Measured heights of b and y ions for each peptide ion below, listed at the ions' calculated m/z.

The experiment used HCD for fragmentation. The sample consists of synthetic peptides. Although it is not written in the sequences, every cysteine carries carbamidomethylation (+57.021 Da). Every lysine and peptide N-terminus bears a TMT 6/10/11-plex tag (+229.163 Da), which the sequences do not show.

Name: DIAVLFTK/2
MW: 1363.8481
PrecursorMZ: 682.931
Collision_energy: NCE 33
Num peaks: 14
345.197 899 b1
376.276 569 y1
458.281 490 b2
477.323 549 y2
529.318 999 b3
624.392 909 y3
628.387 999 b4
737.476 869 y4
741.471 749 b5
836.544 380 y5
888.539 260 b6
907.581 529 y6
989.587 110 b7
1020.665 230 y7

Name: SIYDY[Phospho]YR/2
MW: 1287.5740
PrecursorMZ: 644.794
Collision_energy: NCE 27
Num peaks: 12
175.119 410 y1
317.202 220 b1
338.182 50 y2
430.286 340 b2
581.212 979 y3
593.350 120 b3
696.239 50 y4
708.377 999 b4
859.302 230 y5
951.406 210 b5
972.386 130 y6
1114.470 210 b6

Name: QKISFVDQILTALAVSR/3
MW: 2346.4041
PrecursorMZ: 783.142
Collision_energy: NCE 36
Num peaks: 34
120.081 30 immonium F
175.119 90 y1
262.151 20 y2
358.247 90 b2^2
361.219 30 y3
414.789 120 b3^2
432.257 70 y4
458.305 230 b4^2
531.839 320 b5^2
545.341 90 y5
581.373 210 b6^2
616.378 170 y6
638.887 999 b7^2
702.916 909 b8^2
715.487 30 b2
717.425 390 y7
759.458 410 b9^2
816.000 160 b10^2
830.509 529 y8
866.524 80 b11^2
902.043 40 b12^2
943.594 170 y9
958.585 30 b13^2
995.599 60 y16^2
1062.671 40 b5
1071.652 300 y10
1161.740 30 b6
1186.679 240 y11
1276.767 60 b7
1285.747 80 y12
1404.825 40 b8
1432.816 40 y13
1519.848 70 y14
1632.932 20 y15